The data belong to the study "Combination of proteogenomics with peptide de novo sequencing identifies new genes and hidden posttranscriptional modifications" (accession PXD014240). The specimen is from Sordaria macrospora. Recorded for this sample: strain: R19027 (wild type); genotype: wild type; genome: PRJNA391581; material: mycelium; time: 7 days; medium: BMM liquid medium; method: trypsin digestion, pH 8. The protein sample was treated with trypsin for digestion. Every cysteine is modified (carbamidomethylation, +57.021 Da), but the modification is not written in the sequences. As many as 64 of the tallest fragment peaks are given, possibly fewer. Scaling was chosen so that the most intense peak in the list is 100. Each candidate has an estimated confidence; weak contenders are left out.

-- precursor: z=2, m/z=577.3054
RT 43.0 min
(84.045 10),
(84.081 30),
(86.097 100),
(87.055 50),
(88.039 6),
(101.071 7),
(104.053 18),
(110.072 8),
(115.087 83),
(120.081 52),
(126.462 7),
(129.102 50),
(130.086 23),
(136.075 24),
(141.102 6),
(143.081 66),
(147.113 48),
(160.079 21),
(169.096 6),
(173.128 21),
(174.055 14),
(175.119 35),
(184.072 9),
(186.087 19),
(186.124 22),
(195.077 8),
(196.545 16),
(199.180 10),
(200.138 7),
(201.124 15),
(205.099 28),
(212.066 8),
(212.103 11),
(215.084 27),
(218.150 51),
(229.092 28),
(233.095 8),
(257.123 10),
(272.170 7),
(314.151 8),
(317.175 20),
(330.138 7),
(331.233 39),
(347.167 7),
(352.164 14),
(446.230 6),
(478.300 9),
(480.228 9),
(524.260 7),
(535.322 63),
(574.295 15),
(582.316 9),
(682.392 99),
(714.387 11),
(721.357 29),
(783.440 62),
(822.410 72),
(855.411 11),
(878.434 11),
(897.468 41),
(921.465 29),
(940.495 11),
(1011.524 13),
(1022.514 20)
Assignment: AANNTFGFIAK
Confidence: 0.99
Calculated monoisotopic mass: 1152.5928 Da | Matched intensity: 59% | Bonds covered: 9 of 10 | Source protein: TOG domain-containing protein (SMACR_00424, A0A8S8ZUL2) | Observed mass: 1152.596 Da
Annotated peaks:
84.081: K-NH3 immonium
86.097: L/I immonium
87.055: N immonium
115.087: a2
120.081: F immonium
129.102: y1-H2O
130.086: y1-NH3
143.081: b2
147.113: y1
186.087: internal AN
200.138: y2-H2O
201.124: y2-NH3
218.150: y2
229.092: internal NN
257.123: b3
330.138: internal NNT
331.233: y3
352.164: internal FGF
478.300: y4
535.322: y5
682.392: y6
783.440: y7
1011.524: y9